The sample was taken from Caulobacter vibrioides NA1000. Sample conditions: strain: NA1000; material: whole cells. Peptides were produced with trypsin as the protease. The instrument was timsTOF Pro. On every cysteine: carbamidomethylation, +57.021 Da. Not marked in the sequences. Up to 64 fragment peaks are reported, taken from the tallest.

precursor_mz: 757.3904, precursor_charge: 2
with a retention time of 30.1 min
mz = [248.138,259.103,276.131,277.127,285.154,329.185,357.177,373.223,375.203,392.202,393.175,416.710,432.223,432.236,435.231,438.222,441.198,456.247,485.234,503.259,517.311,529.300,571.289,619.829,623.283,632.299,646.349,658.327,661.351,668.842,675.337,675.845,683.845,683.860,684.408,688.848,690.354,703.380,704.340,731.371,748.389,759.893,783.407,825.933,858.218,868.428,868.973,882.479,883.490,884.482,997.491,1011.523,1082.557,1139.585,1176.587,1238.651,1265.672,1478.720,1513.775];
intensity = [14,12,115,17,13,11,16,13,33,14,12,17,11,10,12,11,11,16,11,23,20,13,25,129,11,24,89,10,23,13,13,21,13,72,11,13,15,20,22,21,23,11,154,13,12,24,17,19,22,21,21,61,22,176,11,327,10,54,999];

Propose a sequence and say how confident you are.
FQVGAEVHELQTR
Assignment confidence: firm, 99%
Also possible: none

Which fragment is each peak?
248.14 = a2 | 259.10 = b2-NH3 | 276.13 = b2 | 285.15 = QVG internal | 357.18 = VGAE internal | 375.20 = b3 | 392.20 = y6 2+ | 432.22 = b4 | 503.26 = b5 | 517.31 = y4 | 619.83 = y11 2+ | 632.30 = b6 | 646.35 = y5 | 675.34 = y12-NH3 2+ | 683.86 = y12 2+ | 703.38 = a7 | 731.37 = b7 | 748.39 = parent-H2O 2+ | 783.41 = y6 | 868.43 = b8 | 882.48 = y7 | 997.49 = b9 | 1011.52 = y8 | 1082.56 = y9 | 1139.59 = y10 | 1238.65 = y11 | 1513.78 = parent